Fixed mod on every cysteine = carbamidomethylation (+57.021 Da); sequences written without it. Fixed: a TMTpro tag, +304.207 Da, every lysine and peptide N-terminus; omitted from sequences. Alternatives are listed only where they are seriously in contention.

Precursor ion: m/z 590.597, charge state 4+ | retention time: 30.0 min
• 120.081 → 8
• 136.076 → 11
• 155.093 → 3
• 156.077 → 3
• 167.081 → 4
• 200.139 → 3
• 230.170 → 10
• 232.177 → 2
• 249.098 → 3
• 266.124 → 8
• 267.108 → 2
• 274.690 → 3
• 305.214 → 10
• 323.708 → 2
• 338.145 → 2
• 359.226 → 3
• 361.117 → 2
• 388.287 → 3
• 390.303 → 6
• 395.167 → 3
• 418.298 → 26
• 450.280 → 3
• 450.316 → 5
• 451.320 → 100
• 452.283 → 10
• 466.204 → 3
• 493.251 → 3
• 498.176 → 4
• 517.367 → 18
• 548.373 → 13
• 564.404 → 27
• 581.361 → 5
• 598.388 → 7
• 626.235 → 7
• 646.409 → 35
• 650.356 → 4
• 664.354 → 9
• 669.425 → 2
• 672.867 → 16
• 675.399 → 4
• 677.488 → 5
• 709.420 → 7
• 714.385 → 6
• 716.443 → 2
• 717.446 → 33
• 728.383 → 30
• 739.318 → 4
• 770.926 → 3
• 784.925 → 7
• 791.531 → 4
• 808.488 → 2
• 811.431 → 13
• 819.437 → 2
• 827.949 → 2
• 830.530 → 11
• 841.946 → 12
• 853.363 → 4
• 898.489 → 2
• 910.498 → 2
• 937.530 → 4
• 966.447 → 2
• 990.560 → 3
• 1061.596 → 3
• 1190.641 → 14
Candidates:
  LVEALCAEHQINLIK | 99%
Calculated monoisotopic mass: 2358.3590 Da; Bond coverage: 14 of 14; Source protein: Small ribosomal subunit protein eS12 (Rps12, P63323); Residues: 64-78; Species: Mus musculus; Measured neutral mass: 2358.359 Da
Assigned peaks: y1 451.320, b3 646.409, b4 717.446, b10^2 728.383, y2 564.404, b1 418.298, b2 517.367, b8 1190.641, b12^2 841.946, b5 830.530, cleaved tag 305.214, b9^2 664.354, int(HQ) 266.124, b11^2 784.925, a1 390.303, y3 677.488, y4 791.531, int(CAEH) 498.176, int(EH-H2O) 249.098, b6 990.560, b7 1061.596, int(HQIN) 493.251, int(AEHQ) 466.204, int(EHQ) 395.167, int(EH) 267.108, int(CAE) 361.117, b13^2 898.489, int(AEH) 338.145

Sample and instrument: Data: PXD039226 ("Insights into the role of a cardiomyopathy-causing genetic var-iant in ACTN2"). Sampled organism(s): Mus musculus. Sample conditions: strain: C57BL/6J; material: embryonic heart ventricle; time: embryonic day 15.5; multiplexed genotypes: wild type and homozygous Actn2 p.Met228Thr (6 each). The protease used was trypsin. Mass spectrometer: Q Exactive HF.